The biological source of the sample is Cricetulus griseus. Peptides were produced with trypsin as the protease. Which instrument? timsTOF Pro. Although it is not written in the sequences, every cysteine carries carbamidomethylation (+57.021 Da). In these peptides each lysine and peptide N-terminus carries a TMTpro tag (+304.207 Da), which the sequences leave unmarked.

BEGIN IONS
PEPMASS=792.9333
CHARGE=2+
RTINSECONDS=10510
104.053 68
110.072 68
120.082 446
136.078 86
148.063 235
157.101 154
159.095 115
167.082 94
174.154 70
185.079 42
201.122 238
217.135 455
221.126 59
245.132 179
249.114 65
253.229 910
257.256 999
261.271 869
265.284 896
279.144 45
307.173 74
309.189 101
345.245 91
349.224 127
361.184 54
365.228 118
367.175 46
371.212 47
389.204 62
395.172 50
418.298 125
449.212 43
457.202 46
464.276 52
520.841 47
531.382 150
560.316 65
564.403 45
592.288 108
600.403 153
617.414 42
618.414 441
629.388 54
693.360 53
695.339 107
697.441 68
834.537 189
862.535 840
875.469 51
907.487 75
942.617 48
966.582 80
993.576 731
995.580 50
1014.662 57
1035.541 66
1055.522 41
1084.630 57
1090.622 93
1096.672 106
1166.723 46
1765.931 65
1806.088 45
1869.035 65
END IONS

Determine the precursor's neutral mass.
1583.852 Da, which is the difference m/z − 1.00728 multiplied by 2.

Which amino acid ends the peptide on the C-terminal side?
Glutamate, symbol E.

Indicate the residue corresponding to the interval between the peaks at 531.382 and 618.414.
gap=87.032; residue=serine (S); residue mass=87.032

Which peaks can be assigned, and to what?
418.298 = b1 +L, 531.382 = b2 +L, 618.414 = b3 +S, 862.535 = b5 +PF, 993.576 = b6 +M, 1090.622 = b7 +P, 600.403 = b3-18, 834.537 = a5, 104.053 = M immonium, 120.082 = F immonium

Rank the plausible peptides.
LLSPFMPFVTE 99%

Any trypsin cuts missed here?
No, none.

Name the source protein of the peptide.
U6 snRNA-associated Sm-like protein LSm2 (H671_1g2778, A0A061IM03), residues 1313 to 1323; the same sequence is also encoded elsewhere (other genes: 2).

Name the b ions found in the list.
b1, b2, b3, b5, b6 and b7.